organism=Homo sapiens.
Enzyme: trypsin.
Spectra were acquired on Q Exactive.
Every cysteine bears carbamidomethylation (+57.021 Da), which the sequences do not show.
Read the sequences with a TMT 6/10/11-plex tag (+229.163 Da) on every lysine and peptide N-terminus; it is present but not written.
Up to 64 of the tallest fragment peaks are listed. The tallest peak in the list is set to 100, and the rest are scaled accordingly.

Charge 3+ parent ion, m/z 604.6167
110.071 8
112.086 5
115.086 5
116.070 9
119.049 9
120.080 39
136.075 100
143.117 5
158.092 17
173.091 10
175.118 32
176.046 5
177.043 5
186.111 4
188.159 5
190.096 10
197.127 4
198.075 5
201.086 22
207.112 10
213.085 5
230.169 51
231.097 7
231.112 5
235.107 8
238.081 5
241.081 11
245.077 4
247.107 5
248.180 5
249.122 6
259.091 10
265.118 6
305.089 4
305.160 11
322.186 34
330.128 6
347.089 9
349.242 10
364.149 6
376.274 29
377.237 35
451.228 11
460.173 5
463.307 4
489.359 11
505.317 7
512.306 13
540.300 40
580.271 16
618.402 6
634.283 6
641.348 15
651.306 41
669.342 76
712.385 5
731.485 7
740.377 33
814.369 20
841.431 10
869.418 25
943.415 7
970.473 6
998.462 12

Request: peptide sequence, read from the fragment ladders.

Precursor m/z 604.6167 at 3+ works out to 1810.828 Da neutral mass.

Beginning at water plus a proton (19.018), read the y ions from the C-terminus:
y1 175.118: +156.100 = R
y2 322.186: +147.068 = F
y3 451.228: +129.042 = E
y4 580.271: +129.043 = E
y5 651.306: +71.035 = A
y6 814.369: +163.063 = Y
y7 943.415: +129.046 = E
Going from the last y ion to the whole peptide (MH+): 868.42 = a gap, not read here

Starting from a proton (1.007), the b series reads from the N-terminus:
b1 377.237: +376.230 = F with the terminal +229.16
b2 540.300: +163.063 = Y
b3 669.342: +129.042 = E
b4 740.377: +71.035 = A
b5 869.418: +129.041 = E
b6 998.462: +129.044 = E

The matching sequence is FYEAEEYAEEFR, which has a calculated mass of 1810.825 Da.

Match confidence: secure
Annotation: 175.118 [y1] | 322.186 [y2] | 451.228 [y3] | 580.271 [y4] | 651.306 [y5] | 814.369 [y6] | 943.415 [y7] | 377.237 [b1] | 540.300 [b2] | 669.342 [b3] | 740.377 [b4] | 869.418 [b5] | 998.462 [b6] | 158.092 [y1-NH3] | 305.160 [y2-NH3] | 634.283 [y5-NH3] | 349.242 [a1] | 512.306 [a2] | 641.348 [a3] | 712.385 [a4] | 841.431 [a5] | 970.473 [a6] | 173.091 [internal-EA-CO] | 201.086 [internal-EA] | 207.112 [internal-YA-CO] | 231.097 [internal-EE-CO] | 235.107 [internal-YA] | 241.081 [internal-EE-H2O] | 259.091 [internal-EE] | 330.128 [internal-EAE] | 364.149 [internal-YEA] | 112.086 [R-NH3 immonium] | 120.080 [F immonium] | 136.075 [Y immonium] | 230.169 [cleaved tag]